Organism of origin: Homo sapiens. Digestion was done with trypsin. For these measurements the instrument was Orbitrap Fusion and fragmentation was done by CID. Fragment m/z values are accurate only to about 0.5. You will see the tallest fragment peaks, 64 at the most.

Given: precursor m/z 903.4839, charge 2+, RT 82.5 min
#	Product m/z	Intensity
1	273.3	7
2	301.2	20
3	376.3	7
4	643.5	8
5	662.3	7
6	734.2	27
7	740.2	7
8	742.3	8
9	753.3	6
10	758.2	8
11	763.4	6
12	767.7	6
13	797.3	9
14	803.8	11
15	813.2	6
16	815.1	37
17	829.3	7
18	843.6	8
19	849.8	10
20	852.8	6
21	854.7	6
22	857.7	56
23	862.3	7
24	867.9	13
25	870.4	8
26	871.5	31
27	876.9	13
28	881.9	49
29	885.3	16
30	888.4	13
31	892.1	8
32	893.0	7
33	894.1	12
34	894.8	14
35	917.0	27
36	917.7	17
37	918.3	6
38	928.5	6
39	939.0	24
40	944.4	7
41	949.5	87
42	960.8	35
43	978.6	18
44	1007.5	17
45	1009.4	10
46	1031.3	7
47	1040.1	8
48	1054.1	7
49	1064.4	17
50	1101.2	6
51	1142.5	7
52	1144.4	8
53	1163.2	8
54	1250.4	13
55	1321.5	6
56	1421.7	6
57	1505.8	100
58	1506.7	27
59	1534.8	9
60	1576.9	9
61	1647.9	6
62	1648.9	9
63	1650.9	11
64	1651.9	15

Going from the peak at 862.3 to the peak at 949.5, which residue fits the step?
Gap of 87.2 observed, consistent with residue mass 87.0 for serine (S).

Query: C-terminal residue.
Arginine, i.e. R.

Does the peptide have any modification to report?
Yes. Reportable: a TMT 6/10/11-plex tag on the N-terminus.

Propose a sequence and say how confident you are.
[TMT6plex]-APSASVDSSLYNLPR - 0.99

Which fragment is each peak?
{"273.3": "a1", "301.2": "b1", "643.5": "b5", "662.3": "y5", "742.3": "b6", "753.3": "y14++", "857.7": "b7", "862.3": "y7", "894.8": "p-H2O++", "944.4": "b8", "949.5": "y8", "1031.3": "b9", "1064.4": "y9", "1144.4": "b10", "1250.4": "y11", "1321.5": "y12", "1421.7": "b12", "1505.8": "y14", "1506.7": "y14 13C", "1534.8": "b13"}

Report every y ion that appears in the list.
y5, y7, y8, y9, y11, y12 and y14.

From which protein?
GRB2-associated-binding protein 1 (GAB1, Q13480), residues 249 to 263.

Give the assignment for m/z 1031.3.
m/z 1031.3, ion b9, the first 9 residues (APSASVDSS), charge 1+.

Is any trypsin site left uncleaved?
None were missed.